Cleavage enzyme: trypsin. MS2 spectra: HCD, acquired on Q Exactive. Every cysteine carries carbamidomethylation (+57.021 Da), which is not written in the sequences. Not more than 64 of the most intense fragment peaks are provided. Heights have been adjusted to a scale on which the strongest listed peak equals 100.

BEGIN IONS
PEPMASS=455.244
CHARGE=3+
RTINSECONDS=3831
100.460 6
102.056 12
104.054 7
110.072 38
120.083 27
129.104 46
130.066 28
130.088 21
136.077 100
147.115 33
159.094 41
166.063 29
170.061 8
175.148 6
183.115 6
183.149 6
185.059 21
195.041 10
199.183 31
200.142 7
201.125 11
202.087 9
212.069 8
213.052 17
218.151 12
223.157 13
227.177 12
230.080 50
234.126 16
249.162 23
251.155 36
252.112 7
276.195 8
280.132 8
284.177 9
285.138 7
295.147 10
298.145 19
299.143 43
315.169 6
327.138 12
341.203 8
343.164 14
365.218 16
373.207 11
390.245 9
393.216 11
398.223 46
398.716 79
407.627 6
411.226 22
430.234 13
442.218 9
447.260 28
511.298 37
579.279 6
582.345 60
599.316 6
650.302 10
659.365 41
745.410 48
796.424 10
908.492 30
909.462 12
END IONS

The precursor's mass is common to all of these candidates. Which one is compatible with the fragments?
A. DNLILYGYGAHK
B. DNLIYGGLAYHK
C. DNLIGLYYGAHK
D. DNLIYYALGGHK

Result: D, DNLIYYALGGHK. Series b and y, matched ions: 4 for A, 6 for B, 4 for C and 8 for D.

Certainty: 0.99
Peak annotations:
147.115 y1+
284.177 y2+
341.203 y3+
398.223 y4+
511.298 y5+
582.345 y6+
745.410 y7+
373.207 y7++
230.080 b2+
343.164 b3+
129.104 y1-H2O+
130.088 y1-NH3+
212.069 b2-H2O+
213.052 b2-NH3+
202.087 a2+
315.169 a3+
252.112 GGH internal
390.245 LIY internal
110.072 immonium H
136.077 immonium Y